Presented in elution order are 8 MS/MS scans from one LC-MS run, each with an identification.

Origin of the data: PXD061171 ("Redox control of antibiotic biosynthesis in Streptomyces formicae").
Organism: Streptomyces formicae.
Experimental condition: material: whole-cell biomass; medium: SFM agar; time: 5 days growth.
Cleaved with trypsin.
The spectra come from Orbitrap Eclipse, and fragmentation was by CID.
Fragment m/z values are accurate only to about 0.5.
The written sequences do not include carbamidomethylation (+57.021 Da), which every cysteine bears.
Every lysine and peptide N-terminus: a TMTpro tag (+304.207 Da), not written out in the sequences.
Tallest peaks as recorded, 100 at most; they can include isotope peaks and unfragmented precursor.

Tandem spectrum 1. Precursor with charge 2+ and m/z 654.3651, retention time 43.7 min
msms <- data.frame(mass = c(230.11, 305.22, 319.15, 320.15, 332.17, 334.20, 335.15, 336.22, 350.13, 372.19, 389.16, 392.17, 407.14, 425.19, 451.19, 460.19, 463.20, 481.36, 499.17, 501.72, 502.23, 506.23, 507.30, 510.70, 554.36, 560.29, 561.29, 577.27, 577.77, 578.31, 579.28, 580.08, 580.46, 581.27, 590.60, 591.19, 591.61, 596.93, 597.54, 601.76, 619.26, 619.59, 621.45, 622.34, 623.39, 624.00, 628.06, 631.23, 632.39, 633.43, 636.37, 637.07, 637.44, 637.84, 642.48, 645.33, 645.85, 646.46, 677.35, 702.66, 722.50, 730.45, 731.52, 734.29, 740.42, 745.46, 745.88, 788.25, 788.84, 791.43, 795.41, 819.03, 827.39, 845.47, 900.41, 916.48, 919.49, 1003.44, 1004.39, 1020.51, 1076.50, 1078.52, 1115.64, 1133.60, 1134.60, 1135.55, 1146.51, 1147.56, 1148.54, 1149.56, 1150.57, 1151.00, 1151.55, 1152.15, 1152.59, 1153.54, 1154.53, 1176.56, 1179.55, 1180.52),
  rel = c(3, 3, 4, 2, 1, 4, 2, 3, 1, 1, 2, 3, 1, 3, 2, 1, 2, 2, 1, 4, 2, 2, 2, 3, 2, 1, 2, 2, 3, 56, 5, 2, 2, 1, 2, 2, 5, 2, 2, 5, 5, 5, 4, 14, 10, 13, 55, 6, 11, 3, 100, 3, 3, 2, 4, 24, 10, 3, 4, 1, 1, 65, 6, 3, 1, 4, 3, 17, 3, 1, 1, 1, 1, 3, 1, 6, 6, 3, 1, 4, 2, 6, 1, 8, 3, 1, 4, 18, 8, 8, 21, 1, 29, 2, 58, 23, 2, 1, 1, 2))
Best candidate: SADVGGQTLR (confidence 99%)
What each peak is: 392.17 = b1 | 578.31 = b3 | 579.28 = b3 13C | 645.33 = p-18^2 | 677.35 = b4 | 730.45 = y7 | 731.52 = y7 13C | 734.29 = b5 | 845.47 = y8 | 916.48 = y9 | 919.49 = b7 | 1003.44 = b8-17 | 1004.39 = b8-17 13C | 1020.51 = b8 | 1133.60 = b9 | 1134.60 = b9 13C

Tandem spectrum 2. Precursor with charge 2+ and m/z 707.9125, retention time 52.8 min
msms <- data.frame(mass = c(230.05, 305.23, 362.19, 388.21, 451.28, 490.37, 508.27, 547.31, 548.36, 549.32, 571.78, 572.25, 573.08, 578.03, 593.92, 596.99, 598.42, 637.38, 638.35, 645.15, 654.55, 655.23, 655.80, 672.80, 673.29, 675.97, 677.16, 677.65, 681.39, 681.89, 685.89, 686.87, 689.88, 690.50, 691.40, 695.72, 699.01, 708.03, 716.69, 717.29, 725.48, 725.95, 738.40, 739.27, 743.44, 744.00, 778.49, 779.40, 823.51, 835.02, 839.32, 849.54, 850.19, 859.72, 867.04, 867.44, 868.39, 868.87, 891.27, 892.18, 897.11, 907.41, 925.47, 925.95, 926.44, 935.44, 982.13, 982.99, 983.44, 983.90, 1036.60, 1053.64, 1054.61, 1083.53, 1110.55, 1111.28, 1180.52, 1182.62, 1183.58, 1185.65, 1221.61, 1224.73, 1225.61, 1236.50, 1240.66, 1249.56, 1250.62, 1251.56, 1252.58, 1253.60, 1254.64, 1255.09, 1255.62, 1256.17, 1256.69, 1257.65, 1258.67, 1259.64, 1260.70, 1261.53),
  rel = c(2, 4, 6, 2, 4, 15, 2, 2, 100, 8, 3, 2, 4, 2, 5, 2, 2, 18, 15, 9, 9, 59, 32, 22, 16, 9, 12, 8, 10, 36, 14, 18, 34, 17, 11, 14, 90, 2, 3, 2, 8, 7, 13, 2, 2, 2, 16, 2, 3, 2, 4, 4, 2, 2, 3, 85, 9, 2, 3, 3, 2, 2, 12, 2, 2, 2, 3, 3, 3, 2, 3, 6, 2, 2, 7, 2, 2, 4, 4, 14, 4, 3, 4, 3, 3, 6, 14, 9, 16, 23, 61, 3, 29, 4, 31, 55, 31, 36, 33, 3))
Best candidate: GQFTEPK (confidence 99%)
What each peak is: 362.19 = b1 | 451.28 = y1 | 490.37 = b2 | 548.36 = y2 | 549.32 = y2 13C | 637.38 = b3 | 699.01 = p-18^2 | 738.40 = b4 | 739.27 = b4 13C | 778.49 = y4 | 779.40 = y4 13C | 849.54 = b5-18 | 867.44 = b5 | 868.39 = b5 13C | 925.47 = y5 | 1036.60 = y6-17 | 1053.64 = y6 | 1054.61 = y6 13C

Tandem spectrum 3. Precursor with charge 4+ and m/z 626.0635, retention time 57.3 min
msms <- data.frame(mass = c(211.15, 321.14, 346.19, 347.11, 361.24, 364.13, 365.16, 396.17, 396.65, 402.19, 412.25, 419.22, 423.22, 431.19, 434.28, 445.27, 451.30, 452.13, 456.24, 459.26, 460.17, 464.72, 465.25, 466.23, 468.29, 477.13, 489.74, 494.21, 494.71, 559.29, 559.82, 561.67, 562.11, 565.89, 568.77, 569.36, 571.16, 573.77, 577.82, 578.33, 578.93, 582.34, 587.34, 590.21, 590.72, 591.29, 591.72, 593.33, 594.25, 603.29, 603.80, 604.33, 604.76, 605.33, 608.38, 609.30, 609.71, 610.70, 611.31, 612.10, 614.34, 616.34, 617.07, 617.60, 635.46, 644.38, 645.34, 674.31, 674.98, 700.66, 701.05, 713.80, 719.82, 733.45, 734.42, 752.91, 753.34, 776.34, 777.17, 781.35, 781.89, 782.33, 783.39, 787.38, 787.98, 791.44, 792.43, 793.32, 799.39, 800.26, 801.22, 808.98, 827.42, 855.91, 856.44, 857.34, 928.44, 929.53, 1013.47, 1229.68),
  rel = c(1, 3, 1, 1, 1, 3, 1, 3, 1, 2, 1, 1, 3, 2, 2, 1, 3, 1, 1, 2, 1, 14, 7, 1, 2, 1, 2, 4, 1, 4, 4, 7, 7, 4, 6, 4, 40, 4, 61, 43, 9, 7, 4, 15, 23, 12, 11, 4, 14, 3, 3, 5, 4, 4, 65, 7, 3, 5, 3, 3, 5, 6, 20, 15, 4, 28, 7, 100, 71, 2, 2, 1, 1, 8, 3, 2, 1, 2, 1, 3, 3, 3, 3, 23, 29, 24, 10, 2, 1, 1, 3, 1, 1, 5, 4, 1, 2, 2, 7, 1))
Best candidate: EAVELRDDDPEHFGGQGVAR (confidence 99%)
What each peak is: 402.19 = y4 | 464.72 = y9^2 | 571.16 = b12^3 | 577.82 = y11^2 | 587.34 = y6 | 590.72 = y16^3 | 604.33 = b3 | 617.07 = b8^2 | 635.46 = y12^2 | 644.38 = y7 | 645.34 = y7 13C | 674.31 = b9^2 | 733.45 = b4 | 734.42 = b4 13C | 787.38 = b11^2 | 791.44 = y8 | 792.43 = y8 13C | 855.91 = b12^2

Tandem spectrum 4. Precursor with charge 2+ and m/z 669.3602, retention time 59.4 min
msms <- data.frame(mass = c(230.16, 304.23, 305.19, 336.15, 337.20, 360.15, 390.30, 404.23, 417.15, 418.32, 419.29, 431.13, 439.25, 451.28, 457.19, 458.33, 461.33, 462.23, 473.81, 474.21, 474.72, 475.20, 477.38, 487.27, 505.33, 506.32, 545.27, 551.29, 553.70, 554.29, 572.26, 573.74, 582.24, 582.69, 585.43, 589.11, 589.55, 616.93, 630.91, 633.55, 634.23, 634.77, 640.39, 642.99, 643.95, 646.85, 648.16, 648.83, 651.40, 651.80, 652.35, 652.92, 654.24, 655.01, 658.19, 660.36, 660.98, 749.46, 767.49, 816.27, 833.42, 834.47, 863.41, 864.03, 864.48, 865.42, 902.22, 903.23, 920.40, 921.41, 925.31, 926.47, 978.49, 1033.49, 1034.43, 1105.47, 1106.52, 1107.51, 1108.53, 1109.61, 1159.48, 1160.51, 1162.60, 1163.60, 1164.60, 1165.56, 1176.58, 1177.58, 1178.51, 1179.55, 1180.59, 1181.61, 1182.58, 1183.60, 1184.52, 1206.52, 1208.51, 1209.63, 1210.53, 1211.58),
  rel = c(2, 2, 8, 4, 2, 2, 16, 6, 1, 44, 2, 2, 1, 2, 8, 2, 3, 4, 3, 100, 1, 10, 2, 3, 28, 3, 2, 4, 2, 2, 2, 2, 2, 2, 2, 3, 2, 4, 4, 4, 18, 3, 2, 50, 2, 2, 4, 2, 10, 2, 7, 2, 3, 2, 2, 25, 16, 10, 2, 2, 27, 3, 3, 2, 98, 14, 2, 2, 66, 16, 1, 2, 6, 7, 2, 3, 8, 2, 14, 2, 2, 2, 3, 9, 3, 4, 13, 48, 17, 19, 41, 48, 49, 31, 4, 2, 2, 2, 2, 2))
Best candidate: ISPFDNQGR (confidence 99%)
What each peak is: 360.15 = y3 | 390.30 = a1 | 418.32 = b1 | 419.29 = b1 13C | 457.19 = y4-17 | 458.33 = y4-17 13C | 474.21 = y4 | 487.27 = b2-18 | 505.33 = b2 | 506.32 = b2 13C | 572.26 = y5-17 | 660.36 = p-18^2 | 749.46 = b4 | 833.42 = y7 | 834.47 = y7 13C | 864.48 = b5 | 865.42 = b5 13C | 920.40 = y8 | 921.41 = y8 13C | 978.49 = b6 | 1106.52 = b7 | 1107.51 = b7 13C | 1163.60 = b8 | 1164.60 = b8 13C

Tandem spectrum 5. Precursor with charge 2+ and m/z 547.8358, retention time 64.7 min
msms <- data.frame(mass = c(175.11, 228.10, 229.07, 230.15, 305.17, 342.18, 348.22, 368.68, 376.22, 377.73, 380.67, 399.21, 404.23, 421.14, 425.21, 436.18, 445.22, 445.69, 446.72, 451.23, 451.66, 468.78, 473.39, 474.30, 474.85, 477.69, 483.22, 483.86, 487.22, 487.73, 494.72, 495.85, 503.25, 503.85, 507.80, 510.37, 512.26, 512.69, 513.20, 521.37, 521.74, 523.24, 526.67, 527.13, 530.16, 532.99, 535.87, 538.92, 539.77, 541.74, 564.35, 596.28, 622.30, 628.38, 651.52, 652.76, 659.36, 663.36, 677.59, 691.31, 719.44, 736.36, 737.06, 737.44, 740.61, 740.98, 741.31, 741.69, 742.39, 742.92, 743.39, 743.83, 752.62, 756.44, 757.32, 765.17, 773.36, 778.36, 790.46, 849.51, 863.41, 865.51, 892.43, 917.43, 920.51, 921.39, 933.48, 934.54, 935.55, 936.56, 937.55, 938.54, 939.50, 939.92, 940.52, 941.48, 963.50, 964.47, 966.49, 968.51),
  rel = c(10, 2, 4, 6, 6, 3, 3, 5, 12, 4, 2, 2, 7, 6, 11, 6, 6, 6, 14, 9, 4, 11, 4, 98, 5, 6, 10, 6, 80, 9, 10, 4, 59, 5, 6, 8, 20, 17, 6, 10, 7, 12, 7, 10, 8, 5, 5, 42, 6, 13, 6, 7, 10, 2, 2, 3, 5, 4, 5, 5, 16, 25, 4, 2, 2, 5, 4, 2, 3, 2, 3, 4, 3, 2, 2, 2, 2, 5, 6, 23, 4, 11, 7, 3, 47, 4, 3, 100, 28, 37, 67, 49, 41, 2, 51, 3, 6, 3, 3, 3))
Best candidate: AFVNIAR (confidence 90%)
What each peak is: 175.11 = y1 | 228.10 = y2-18 | 229.07 = y2-17 | 342.18 = y3-17 | 348.22 = a1 | 376.22 = b1 | 523.24 = b2 | 538.92 = p-18^2 | 622.30 = b3 | 719.44 = y6 | 736.36 = b4 | 849.51 = b5 | 920.51 = b6 | 921.39 = b6 13C

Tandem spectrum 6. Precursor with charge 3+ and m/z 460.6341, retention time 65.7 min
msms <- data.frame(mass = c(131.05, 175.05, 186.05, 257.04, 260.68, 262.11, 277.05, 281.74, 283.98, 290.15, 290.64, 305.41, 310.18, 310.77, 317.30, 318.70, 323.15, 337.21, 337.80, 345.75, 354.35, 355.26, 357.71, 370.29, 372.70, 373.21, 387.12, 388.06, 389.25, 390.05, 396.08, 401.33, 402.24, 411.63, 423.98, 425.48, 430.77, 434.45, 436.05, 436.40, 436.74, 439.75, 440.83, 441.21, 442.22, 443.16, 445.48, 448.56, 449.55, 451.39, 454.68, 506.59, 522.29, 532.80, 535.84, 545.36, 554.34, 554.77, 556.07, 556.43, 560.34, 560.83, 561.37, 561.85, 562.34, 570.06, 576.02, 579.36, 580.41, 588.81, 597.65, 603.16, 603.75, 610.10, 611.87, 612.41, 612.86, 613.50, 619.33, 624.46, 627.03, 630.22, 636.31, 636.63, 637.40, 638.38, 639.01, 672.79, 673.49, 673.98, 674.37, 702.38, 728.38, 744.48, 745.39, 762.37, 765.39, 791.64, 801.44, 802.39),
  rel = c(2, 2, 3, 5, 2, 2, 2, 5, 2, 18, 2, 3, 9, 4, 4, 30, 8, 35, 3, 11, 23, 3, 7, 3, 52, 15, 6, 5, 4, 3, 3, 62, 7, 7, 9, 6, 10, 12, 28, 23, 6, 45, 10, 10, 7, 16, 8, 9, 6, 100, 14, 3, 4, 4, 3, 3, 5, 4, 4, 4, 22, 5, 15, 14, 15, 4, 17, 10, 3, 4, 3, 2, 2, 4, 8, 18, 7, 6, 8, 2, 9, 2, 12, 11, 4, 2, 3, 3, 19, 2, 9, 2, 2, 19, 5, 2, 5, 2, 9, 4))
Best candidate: ALALAGQK (confidence 99%)
What each peak is: 290.15 = y2^2 | 318.70 = y3^2 | 337.21 = b4^2 | 354.35 = y4^2 | 372.70 = b5^2 | 401.33 = b6^2 | 451.39 = y1 | 454.68 = p-18^3 | 560.34 = b3 | 579.36 = y2 | 580.41 = y2 13C | 619.33 = y3-17 | 636.31 = y3 | 673.49 = b4 | 744.48 = b5 | 745.39 = b5 13C | 801.44 = b6 | 802.39 = b6 13C

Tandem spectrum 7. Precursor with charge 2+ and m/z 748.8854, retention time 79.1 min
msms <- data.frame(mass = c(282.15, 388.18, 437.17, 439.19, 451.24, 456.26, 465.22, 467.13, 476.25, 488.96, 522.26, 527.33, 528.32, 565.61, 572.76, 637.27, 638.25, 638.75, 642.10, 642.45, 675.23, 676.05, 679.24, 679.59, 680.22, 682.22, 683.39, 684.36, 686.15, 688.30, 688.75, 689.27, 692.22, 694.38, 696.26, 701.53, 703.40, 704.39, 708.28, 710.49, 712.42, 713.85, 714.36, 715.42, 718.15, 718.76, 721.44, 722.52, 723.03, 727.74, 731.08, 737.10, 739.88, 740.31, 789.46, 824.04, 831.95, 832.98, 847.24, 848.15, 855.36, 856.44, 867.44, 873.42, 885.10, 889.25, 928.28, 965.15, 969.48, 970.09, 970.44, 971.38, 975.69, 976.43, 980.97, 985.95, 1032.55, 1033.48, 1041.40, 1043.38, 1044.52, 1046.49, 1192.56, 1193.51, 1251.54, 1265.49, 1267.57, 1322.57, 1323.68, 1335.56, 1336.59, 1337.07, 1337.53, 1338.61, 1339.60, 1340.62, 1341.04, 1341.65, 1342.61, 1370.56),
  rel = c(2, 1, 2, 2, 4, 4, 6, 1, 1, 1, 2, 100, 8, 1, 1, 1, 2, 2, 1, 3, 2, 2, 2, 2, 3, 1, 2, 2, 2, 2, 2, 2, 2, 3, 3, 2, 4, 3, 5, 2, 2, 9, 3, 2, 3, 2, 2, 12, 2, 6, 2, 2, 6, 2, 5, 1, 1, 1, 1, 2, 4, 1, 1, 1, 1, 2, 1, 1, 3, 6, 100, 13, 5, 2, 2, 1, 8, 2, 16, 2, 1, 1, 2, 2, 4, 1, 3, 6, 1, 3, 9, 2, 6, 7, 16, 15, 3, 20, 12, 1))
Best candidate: CGWFDAPIAR (confidence 99%)
What each peak is: 456.26 = y4 | 465.22 = b1 | 527.33 = y5 | 528.32 = y5 13C | 642.45 = y6 | 708.28 = b3 | 739.88 = p-18^2 | 789.46 = y7 | 855.36 = b4 | 856.44 = b4 13C | 970.44 = b5 | 971.38 = b5 13C | 1032.55 = y9 | 1033.48 = y9 13C | 1041.40 = b6 | 1251.54 = b8 | 1322.57 = b9 | 1323.68 = b9 13C

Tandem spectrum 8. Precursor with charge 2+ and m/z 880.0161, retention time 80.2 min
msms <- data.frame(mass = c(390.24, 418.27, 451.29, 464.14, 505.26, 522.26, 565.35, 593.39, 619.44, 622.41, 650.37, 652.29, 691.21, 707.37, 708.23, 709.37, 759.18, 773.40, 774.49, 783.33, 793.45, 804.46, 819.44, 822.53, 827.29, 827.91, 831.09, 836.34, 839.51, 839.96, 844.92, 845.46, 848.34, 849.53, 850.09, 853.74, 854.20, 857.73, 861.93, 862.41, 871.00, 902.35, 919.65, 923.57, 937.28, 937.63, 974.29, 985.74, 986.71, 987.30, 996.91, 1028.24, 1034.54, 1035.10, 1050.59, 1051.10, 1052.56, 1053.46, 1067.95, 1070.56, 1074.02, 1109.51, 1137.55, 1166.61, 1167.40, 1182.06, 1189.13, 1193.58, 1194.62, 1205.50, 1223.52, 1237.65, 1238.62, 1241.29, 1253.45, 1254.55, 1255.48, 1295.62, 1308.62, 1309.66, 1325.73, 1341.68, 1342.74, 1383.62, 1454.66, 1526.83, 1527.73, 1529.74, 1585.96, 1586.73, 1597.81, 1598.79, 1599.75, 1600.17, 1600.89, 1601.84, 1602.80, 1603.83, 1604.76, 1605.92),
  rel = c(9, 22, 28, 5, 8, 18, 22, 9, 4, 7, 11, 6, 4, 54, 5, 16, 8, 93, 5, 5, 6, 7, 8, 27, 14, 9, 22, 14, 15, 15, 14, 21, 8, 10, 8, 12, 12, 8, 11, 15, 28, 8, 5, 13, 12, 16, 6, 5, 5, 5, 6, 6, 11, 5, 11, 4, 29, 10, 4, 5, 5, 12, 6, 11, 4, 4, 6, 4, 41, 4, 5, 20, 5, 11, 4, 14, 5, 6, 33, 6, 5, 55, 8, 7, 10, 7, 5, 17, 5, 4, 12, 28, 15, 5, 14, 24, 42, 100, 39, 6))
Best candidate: LFGSLTEGGAAK (confidence 99%)
What each peak is: 390.24 = a1 | 418.27 = b1 | 451.29 = y1 | 505.26 = y2-17 | 522.26 = y2 | 565.35 = b2 | 593.39 = y3 | 622.41 = b3 | 650.37 = y4 | 707.37 = y5 | 708.23 = y5 13C | 709.37 = b4 | 804.46 = b5-18 | 819.44 = y6-17 | 822.53 = b5 | 836.34 = y6 | 871.00 = p-18^2 | 923.57 = b6 | 937.63 = y7 | 1034.54 = b7-18 | 1050.59 = y8 | 1052.56 = b7 | 1053.46 = b7 13C | 1109.51 = b8 | 1137.55 = y9 | 1166.61 = b9 | 1194.62 = y10 | 1237.65 = b10 | 1238.62 = b10 13C | 1308.62 = b11 | 1309.66 = b11 13C | 1341.68 = y11 | 1342.74 = y11 13C